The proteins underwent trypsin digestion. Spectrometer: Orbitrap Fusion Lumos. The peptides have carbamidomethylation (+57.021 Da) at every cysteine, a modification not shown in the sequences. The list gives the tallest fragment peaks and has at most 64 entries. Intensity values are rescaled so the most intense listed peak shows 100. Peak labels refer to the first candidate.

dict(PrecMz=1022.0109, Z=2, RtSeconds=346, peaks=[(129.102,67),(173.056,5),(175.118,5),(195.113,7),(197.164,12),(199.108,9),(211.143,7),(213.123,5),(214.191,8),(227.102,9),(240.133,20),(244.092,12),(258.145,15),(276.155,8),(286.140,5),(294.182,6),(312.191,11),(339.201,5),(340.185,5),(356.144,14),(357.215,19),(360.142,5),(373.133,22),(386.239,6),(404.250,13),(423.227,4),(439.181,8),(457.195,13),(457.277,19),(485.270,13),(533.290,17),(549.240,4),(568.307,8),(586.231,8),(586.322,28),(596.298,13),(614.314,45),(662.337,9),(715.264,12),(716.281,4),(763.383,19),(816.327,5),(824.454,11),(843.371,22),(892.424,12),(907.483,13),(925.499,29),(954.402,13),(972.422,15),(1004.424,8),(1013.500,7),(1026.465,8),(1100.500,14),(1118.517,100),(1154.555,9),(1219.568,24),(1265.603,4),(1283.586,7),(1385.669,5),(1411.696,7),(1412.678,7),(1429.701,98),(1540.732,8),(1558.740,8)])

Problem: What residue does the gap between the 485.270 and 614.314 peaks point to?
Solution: The difference is 129.044, which corresponds to glutamate (E), residue mass 129.043.

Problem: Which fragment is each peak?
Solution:
mz,ion
276.16,y2 +EK
404.25,y3 +K
533.29,y4 +E
662.34,y5 +E
763.38,y6 +T
892.42,y7 +E
1118.52,y9 +PE
1219.57,y10 +T
1429.70,y12 +PL
1558.74,y13 +E
357.22,b3 +KID
485.27,b5 +GA
614.31,b6 +E
824.45,b8 +PL
925.50,b9 +T
129.10,y1-H2O
258.15,y2-H2O
386.24,y3-H2O
1100.50,y9-H2O
1411.70,y12-H2O
1412.68,y12-NH3
1540.73,y13-H2O
339.20,b3-H2O
340.19,b3-NH3
596.30,b6-H2O
907.48,b9-H2O
214.19,a2
457.28,a5
586.32,a6
1013.50,precursor-NH3^2
173.06,internal DG
199.11,internal TP
211.14,internal PL
227.10,internal EP
244.09,internal DGA
286.14,internal IDG
294.18,internal PLT-H2O
312.19,internal PLT
356.14,internal PEE
360.14,internal EET
373.13,internal DGAE
457.20,internal TPEE
586.23,internal PEETE

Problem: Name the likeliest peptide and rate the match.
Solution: KIDGAEPLTPEETEEKEK (very strong, 99%)

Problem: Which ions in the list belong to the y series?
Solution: y2, y3, y4, y5, y6, y7, y9, y10, y12 and y13.

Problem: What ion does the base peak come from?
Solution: The identity of the m/z 1118.517 peak is y9: the last 9 residues (PEETEEKEK), charge 1+.

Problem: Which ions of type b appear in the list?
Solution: b3, b5, b6, b8 and b9.